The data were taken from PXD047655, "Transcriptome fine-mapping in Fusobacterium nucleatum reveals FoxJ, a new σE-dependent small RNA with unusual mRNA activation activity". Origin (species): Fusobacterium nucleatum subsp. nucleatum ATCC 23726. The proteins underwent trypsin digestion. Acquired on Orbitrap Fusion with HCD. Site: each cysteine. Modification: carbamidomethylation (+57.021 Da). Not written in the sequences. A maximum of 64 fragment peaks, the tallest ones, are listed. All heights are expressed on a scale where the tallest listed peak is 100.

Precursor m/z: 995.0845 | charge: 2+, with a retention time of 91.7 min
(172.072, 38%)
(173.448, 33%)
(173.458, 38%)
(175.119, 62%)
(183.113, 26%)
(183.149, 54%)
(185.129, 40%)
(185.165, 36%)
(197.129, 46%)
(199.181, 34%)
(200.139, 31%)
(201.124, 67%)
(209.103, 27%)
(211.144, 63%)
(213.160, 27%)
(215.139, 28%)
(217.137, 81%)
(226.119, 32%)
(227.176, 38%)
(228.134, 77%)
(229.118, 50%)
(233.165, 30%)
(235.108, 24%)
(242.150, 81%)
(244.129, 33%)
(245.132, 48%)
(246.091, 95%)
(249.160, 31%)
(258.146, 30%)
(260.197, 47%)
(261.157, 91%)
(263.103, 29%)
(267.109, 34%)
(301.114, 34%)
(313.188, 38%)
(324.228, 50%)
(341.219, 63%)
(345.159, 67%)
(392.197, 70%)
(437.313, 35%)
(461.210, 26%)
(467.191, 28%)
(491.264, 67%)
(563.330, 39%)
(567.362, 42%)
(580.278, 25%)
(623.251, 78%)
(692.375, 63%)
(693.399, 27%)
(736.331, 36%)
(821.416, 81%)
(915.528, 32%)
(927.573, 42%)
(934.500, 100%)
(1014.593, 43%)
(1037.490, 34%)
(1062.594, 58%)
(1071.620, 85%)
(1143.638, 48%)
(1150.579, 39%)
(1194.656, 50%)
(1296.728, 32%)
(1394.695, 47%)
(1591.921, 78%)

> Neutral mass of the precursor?
1988.154 Da, where the mass equals 2 times (m/z − 1.00728).

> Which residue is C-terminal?
It is lysine (K).

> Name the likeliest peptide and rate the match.
* IAGIAHEELKPIIIVMNK (prob. 99%)

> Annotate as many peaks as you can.
261.157 [y(2)], 392.197 [y(3)], 491.264 [y(4)], 927.573 [y(8)], 185.129 [b(2)], 242.150 [b(3)], 563.330 [b(6)], 692.375 [b(7)], 821.416 [b(8)], 934.500 [b(9)], 1062.594 [b(10)], 244.129 [y(2)-NH3], 313.188 [AGIA internal], 324.228 [PII internal], 345.159 [VMN internal], 437.313 [PIII internal], 467.191 [AHEE internal]

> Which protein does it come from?
GTPase Der (der, D5RC56), residues 279 to 296.

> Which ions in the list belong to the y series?
y2, y3, y4 and y8.

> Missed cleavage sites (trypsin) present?
Missed sites: 0.

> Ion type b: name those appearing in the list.
b2, b3, b6, b7, b8, b9 and b10.